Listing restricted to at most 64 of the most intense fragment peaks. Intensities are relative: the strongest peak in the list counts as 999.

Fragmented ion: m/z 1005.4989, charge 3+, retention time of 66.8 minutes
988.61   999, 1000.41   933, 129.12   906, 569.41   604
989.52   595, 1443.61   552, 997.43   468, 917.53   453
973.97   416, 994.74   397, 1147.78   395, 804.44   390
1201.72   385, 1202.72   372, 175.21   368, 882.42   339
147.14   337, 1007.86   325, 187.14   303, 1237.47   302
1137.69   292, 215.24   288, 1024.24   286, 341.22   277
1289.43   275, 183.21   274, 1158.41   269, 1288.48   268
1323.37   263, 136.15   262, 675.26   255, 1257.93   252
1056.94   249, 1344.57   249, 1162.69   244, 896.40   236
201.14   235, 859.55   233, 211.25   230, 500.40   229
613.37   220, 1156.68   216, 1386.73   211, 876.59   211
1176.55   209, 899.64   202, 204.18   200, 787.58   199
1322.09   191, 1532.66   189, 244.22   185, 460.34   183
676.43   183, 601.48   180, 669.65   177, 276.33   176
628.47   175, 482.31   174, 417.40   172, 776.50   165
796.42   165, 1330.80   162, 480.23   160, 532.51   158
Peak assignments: 175.21 [y1 +R], 417.40 [y3 +NK], 804.44 [y6 +EEE], 917.53 [y7 +L], 988.61 [y8 +A], 1201.72 [y10 +NV], 601.48 [y10 2+], 1330.80 [y11 +E], 859.55 [y14 2+ +EEE], 882.42 [y22 3+], 1386.73 [y23 2+ +K], 1443.61 [y24 2+ +I], 500.40 [b4], 613.37 [b5 +L], 482.31 [b4-H2O], 215.24 [a2], 989.52 [y8 13C]
Proposed peptides:
* EIKELENLLSQEEEENVALEEENKR	0.99
PTMs: none; Theoretical neutral mass: 3013.4728 Da; Precursor error: +0.7 ppm; Intensity explained: 31%; Cleavages seen: 13 of 24; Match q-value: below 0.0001; From protein: Golgb1 protein (Golgb1, B2RWW2); Protein positions: 2397-2421; Organism: Mus musculus; Neutral mass: 3013.475 Da

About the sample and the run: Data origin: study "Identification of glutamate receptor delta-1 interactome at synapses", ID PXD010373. The sample was sourced from Mus musculus. Experimental condition: strain: Swiss; material: brain synaptic membrane fraction; time: postnatal day 15; extract: immunoprecipitation, on-bead tryptic digest. Digest: trypsin. Instrument: Orbitrap Fusion Lumos, HCD. The fragment scans are low resolution (about ±0.5 m/z).